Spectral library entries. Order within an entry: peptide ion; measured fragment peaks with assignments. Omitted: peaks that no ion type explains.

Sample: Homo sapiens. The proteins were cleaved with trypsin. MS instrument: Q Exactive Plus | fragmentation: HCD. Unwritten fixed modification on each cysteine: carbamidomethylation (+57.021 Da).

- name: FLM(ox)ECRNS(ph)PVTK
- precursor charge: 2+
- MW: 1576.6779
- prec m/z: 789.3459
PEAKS
[102.056, 0.055] imm E
[120.081, 0.190] imm F
[129.102, 0.788] y1-H2O+
[130.086, 0.170] y1-NH3+
[147.113, 0.341] y1+
[169.134, 0.040] int(PV-CO)
[173.128, 0.030] int(VT-CO)
[197.128, 0.036] int(PV)
[201.123, 0.026] int(VT)
[230.150, 0.151] y2-H2O+
[233.165, 0.391] a2+
[248.161, 0.626] y2+
[261.160, 0.102] b2+
[298.177, 0.037] int(PVT)
[347.229, 0.027] y3+
[426.271, 0.043] y4-H2O+
[444.282, 0.411] y4+
[610.283, 0.097] y10-H3PO4++
[667.301, 0.031] b11-H3PO4++
[740.357, 1.000] parent-H3PO4++
[757.345, 0.328] parent-CH4SO++
[903.416, 0.035] b7-CH4SO+
[967.409, 0.037] b7+
[1232.558, 0.101] b10-H3PO4+
END
Chance of being right: 99%

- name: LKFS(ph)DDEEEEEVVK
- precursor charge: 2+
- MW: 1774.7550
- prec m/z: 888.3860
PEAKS
[102.055, 0.061] imm E
[120.081, 0.126] imm F
[129.102, 1.000] y1-H2O+
[130.086, 0.102] y1-NH3+
[147.113, 0.170] y1+
[242.186, 0.155] b2+
[246.181, 0.116] y2+
[389.253, 0.063] b3+
[718.810, 0.086] y12-H3PO4++
[782.850, 0.134] y13-H3PO4++
[839.396, 0.428] parent-H3PO4++
[1105.477, 0.059] y9+
[1204.519, 0.060] b10-H3PO4+
[1220.504, 0.053] y10+
[1289.535, 0.074] y11-H3PO4+
[1436.605, 0.327] y12-H3PO4+
END
Chance of being right: 99%